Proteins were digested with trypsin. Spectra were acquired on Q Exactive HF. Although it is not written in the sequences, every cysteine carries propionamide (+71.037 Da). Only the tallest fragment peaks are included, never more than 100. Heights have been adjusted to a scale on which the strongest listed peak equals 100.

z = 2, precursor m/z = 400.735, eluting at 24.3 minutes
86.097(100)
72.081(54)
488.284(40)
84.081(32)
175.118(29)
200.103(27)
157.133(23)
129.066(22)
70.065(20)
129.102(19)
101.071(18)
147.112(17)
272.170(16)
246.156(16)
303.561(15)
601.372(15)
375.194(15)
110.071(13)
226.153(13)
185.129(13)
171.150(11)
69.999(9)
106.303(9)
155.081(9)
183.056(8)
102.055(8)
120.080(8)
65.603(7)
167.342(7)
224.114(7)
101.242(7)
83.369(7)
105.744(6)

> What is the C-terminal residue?
R, that is, arginine.

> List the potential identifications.
QALLEAR
How sure: 95%

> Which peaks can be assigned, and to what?
86.097 [imm(L/I)]; 101.071 [a1]; 102.055 [imm(E)]; 157.133 [internal AL-CO]; 175.118 [y1]; 185.129 [internal AL]; 200.103 [b2]; 246.156 [y2]; 375.194 [y3]; 488.284 [y4]; 601.372 [y5]

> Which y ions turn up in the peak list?
y1, y2, y3, y4 and y5.